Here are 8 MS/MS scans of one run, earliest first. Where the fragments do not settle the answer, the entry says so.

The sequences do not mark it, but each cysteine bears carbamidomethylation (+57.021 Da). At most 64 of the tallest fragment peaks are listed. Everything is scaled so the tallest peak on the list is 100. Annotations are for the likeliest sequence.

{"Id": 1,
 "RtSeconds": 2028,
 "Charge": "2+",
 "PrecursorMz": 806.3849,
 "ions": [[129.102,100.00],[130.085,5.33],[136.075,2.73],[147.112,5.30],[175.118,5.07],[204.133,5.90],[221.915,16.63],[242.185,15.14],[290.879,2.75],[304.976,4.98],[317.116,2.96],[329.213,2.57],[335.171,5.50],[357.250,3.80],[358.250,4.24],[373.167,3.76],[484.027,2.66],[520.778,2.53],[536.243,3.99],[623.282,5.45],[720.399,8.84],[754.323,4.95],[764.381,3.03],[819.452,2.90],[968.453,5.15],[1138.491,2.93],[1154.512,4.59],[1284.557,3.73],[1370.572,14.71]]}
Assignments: {"y1-H2O+": 129.102, "b2+": 242.185, "y13+": 1370.572, "y2+": 204.133, "y3+": 335.171, "y6+": 623.282, "y1-NH3+": 130.085, "y1+": 147.112, "y9+": 968.453, "y7+": 754.323, "y11+": 1154.512, "y5+": 536.243, "b3+": 329.213}
Leading candidate: LKSEGETIMSSNMGK (0.99)
Molecular formula: C65H114N18O25S2
Precursor error: -5.7 ppm
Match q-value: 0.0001
Taxon: Mus musculus

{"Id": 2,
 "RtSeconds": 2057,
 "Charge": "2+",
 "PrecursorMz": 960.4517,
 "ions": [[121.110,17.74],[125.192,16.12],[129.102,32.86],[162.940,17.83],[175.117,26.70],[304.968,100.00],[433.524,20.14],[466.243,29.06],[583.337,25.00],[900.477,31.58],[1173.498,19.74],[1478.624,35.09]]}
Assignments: {"y12+": 1478.624, "y3+": 466.243, "y1+": 175.117, "y9+": 1173.498}
Leading candidate: KLAEPAHCFTSPDYQR (0.90)
Molecular formula: C84H126N24O26S
Precursor error: -5.6 ppm
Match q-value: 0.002
Taxon: Mus musculus

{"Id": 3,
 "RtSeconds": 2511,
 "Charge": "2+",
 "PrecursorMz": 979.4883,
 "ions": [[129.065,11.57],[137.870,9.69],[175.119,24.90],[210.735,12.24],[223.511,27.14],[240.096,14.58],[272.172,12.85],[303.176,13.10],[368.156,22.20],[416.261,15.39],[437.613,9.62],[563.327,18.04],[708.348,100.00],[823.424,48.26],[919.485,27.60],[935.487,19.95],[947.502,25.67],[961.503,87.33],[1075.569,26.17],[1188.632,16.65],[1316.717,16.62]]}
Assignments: {"y8+": 1075.569, "y7+": 947.502, "y1+": 175.119, "b3-H2O+": 368.156, "y4+": 563.327, "y9+": 1188.632, "y10+": 1316.717, "y3+": 416.261, "b2-H2O+": 240.096, "y2+": 303.176}
Leading candidate: EQQQQQLQQQQFLQR (0.99)
Molecular formula: C82H132N28O28
Precursor error: -7.4 ppm
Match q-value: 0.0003
Taxon: Mus musculus

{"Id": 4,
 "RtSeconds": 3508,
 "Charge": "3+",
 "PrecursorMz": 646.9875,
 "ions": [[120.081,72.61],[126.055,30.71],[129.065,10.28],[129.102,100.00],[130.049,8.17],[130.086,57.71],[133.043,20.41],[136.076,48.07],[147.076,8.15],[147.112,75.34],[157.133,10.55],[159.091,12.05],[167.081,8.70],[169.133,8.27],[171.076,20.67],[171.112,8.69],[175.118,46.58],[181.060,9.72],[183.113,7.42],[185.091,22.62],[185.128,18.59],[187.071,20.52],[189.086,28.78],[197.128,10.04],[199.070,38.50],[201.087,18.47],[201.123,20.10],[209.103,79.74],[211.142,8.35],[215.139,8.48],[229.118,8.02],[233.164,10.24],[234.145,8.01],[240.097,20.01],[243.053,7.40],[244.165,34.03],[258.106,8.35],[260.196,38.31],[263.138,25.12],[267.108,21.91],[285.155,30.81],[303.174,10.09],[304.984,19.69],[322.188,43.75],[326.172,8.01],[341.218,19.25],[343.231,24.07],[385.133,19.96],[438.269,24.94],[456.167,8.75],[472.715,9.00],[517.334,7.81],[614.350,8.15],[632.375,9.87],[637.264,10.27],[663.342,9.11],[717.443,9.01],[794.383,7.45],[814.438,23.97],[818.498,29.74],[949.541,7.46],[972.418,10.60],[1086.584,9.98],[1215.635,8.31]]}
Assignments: {"y1-H2O+": 129.102, "y1+": 147.112, "y1-NH3+": 130.086, "internal ALH": 322.188, "b2-H2O+": 199.070, "y2+": 260.196, "y8+": 818.498, "a2+": 189.086, "internal EGA-H2O": 240.097, "b4-H2O+": 385.133, "b9-H2O+": 972.418, "y10+": 1086.584, "y7+": 717.443, "b5-H2O+": 456.167, "y4-NH3++": 215.139, "internal EGA": 258.106, "y11+": 1215.635, "y5+": 517.334, "y9+": 949.541}
Leading candidate: ESEGALHEHMTSLASVLK (0.90)
Molecular formula: C82H135N23O29S
Precursor error: -5.7 ppm
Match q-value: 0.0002
Taxon: Mus musculus

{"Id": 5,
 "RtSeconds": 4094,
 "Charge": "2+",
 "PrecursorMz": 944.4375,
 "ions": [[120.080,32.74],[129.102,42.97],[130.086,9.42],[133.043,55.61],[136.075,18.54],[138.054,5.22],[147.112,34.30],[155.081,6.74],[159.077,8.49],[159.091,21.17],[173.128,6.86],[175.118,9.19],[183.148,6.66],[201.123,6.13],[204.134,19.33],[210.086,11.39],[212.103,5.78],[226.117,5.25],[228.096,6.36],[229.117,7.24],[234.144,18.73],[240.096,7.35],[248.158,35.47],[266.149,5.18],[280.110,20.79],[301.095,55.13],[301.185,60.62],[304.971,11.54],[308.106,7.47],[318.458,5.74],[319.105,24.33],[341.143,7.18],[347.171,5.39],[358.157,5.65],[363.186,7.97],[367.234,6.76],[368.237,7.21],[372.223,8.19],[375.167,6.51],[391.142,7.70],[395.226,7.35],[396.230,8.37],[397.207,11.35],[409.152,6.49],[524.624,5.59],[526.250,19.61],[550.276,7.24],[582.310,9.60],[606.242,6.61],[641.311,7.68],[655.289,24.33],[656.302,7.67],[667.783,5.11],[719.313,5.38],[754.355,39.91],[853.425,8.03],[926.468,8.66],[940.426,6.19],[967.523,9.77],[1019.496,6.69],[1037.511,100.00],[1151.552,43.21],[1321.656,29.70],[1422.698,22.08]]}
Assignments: {"y9+": 1037.511, "imm(C(cam))": 133.043, "b3-H2O+": 301.095, "y10+": 1151.552, "y1-H2O+": 129.102, "y6+": 754.355, "y1+": 147.112, "imm(F)": 120.080, "y12+": 1321.656, "b3+": 319.105, "y5+": 655.289, "y13+": 1422.698, "internal CF-CO": 280.110, "y4+": 526.250, "y2+": 234.144, "imm(Y)": 136.075, "y3+": 397.207, "y1-NH3+": 130.086, "b2+": 159.077, "y7+": 853.425, "internal CFT-H2O": 391.142, "internal PSVVEE": 641.311, "internal CF": 308.106, "internal VE": 229.117, "y9-H2O+": 1019.496, "internal CFT": 409.152, "internal VE-CO": 201.123, "internal NP": 212.103, "internal VEE": 358.157, "b7-H2O+": 719.313}
Leading candidate: ASCFTGLNPSVVEEYSK (0.99)
Molecular formula: C82H126N20O29S
Precursor error: -6.1 ppm
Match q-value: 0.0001
Taxon: Mus musculus

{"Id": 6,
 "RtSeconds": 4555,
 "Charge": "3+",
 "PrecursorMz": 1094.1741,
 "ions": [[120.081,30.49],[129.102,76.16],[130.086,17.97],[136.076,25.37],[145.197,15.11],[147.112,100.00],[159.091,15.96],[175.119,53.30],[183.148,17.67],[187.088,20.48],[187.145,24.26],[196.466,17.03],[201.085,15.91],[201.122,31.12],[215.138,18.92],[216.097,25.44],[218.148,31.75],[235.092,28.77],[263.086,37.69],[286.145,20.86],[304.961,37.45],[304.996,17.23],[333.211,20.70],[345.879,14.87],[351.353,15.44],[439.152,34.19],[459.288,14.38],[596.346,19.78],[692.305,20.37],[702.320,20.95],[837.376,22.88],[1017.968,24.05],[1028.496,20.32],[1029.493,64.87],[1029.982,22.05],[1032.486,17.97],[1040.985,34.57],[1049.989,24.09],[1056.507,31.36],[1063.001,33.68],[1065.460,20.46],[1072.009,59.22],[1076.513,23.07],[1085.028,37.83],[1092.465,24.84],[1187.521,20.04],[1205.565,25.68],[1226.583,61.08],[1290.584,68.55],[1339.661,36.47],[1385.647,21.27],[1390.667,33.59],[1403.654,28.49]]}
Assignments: {"y1+": 147.112, "y1-H2O+": 129.102, "y11+": 1290.584, "y19-H2O++": 1029.493, "y11-CH4SO+": 1226.583, "b2+": 263.086, "y12-CH4SO+": 1339.661, "y2+": 218.148, "y9+": 1056.507, "y2-NH3+": 201.122, "a2+": 235.092, "y12+": 1403.654, "b10+": 1092.465, "y19-NH3++": 1029.982, "y12-H2O+": 1385.647, "b11-H2O+": 1187.521, "y5+": 596.346, "y1-NH3+": 130.086, "y4+": 459.288}
Leading candidate: MMVDKDGDVTITNDGATILSM[Oxidation]MDVDHQIAK (0.75) / MMVDKDGDVTITNDGATILSMM[Oxidation]DVDHQIAK (0.10)
Positional isomers that this scan does not fully resolve.
Taxon: Mus musculus

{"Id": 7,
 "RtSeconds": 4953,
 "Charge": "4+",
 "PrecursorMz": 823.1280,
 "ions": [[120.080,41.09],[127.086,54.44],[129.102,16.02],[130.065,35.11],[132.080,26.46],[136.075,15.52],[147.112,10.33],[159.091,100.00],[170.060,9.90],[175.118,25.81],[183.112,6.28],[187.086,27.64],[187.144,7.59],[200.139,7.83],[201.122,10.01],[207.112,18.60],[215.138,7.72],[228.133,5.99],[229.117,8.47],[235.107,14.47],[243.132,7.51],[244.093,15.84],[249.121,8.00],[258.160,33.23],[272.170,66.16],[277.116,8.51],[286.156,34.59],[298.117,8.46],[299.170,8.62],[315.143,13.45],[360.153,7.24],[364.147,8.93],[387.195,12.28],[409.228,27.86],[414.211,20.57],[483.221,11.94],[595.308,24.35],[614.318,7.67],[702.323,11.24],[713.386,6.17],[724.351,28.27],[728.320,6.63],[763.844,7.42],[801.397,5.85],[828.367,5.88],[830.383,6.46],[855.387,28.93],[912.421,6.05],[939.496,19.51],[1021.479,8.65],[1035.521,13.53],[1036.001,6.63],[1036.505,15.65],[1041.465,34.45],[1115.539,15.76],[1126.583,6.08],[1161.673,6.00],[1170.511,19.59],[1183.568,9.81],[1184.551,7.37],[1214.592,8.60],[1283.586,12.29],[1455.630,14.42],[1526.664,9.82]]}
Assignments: {"imm(W)": 159.091, "y2+": 272.170, "imm(F)": 120.080, "b2+": 286.156, "y7+": 1041.465, "a2+": 258.160, "y6+": 855.387, "y5+": 724.351, "y3+": 409.228, "y1+": 175.118, "y4+": 595.308, "b3+": 414.211, "y8+": 1170.511, "internal SF-CO": 207.112, "internal AGD": 244.093, "b9+": 1115.539, "internal SF": 235.107, "y11+": 1455.630, "internal WQ": 315.143, "y9+": 1283.586, "internal EV-CO": 201.122, "y12+": 1526.664, "internal SFE": 364.147, "b10+": 1214.592, "internal FE": 277.116, "internal EV": 229.117, "internal FE-CO": 249.121, "internal QV-CO": 200.139, "internal LE-CO": 215.138, "internal LE": 243.132, "y12++": 763.844, "y11++": 728.320, "internal QV": 228.133, "y13++": 828.367}
Leading candidate: VWQVDTKEEVWSFEAGDLEWMEWHPR (0.99)
Molecular formula: C152H209N37O44S
Precursor error: -4.4 ppm
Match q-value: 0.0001
Taxon: Mus musculus

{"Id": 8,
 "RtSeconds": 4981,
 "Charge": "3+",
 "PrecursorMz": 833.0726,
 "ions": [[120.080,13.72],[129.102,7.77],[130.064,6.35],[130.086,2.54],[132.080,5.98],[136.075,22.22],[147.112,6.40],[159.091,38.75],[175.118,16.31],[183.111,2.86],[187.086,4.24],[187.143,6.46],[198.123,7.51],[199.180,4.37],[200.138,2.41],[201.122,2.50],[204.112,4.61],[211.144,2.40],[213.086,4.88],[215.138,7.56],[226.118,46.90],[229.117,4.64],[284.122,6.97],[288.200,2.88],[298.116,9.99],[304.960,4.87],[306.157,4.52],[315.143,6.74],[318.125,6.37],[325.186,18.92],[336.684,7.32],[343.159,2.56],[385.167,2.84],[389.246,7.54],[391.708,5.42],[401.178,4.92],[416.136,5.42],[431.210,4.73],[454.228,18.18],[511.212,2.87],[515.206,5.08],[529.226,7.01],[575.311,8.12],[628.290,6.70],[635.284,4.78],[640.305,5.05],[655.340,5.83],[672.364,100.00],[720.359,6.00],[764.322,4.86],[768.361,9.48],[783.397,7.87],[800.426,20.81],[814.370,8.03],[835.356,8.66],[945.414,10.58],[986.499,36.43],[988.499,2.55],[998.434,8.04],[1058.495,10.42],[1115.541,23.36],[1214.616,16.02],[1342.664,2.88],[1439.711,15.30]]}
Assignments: {"y6+": 672.364, "internal PQ": 226.118, "imm(W)": 159.091, "y8+": 986.499, "y9+": 1115.541, "y7+": 800.426, "internal PQV": 325.186, "internal PQVE": 454.228, "y1+": 175.118, "y10+": 1214.616, "y12+": 1439.711, "b8+": 945.414, "b9+": 1058.495, "internal PQVEWQ": 768.361, "y5+": 575.311, "b7+": 814.370, "y7-NH3+": 783.397, "internal TL": 215.138, "y3+": 389.246, "internal PQ-CO": 198.123, "y6++": 336.684, "b5+": 529.226, "internal PGE": 284.122, "internal WQ": 315.143, "b6+": 628.290, "internal TL-CO": 187.143, "internal WM": 318.125, "y12++": 720.359, "y6-NH3+": 655.340, "y7-H2O++": 391.708, "internal GDQD": 416.136, "internal PQVEW": 640.305, "internal DVW": 401.178, "internal WML": 431.210, "internal VE": 229.117, "y2+": 288.200, "y11+": 1342.664, "b5-H2O+": 511.212, "internal PGET": 385.167, "internal QDV": 343.159, "internal VE-CO": 201.122, "internal LP": 211.144}
Leading candidate: LGDQDVWMLPQVEWQPGETLR (0.99)
Molecular formula: C112H169N29O34S
Precursor error: -5.9 ppm
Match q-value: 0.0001
Taxon: Mus musculus

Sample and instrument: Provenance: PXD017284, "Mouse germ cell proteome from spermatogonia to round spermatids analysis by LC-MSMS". Organism of origin: Mus musculus. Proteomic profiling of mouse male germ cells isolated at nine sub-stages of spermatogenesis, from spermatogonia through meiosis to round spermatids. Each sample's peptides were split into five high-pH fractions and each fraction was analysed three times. Experimental condition: material: male germ cells; fraction: fraction 2. Peptides were produced with trypsin as the protease. How were the spectra acquired? On Q Exactive HF, using HCD.